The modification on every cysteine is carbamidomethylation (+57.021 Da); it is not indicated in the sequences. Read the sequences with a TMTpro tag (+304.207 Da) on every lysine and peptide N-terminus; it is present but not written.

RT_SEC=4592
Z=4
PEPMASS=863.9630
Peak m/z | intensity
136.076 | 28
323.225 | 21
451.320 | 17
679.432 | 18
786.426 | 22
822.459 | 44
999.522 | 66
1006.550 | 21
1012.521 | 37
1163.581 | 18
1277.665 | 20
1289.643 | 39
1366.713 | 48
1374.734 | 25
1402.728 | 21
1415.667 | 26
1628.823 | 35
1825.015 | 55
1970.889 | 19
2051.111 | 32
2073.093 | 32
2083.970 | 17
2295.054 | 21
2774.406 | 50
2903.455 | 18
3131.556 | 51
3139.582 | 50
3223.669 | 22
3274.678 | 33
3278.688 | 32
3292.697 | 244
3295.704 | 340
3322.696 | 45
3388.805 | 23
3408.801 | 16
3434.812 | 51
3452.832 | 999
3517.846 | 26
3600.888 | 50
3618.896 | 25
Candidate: unknown
Neutral mass: 3451.823 Da

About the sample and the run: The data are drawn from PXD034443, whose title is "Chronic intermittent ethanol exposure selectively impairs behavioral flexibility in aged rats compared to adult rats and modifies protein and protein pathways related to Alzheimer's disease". The specimen is from Rattus norvegicus. Conditions of this sample: material: hippocampus; time: aged (70 weeks old at start); tmt mix: ethanol gavage and water gavage rats; fraction: 4. The peptides result from digestion with trypsin. Recorded on Q Exactive HF.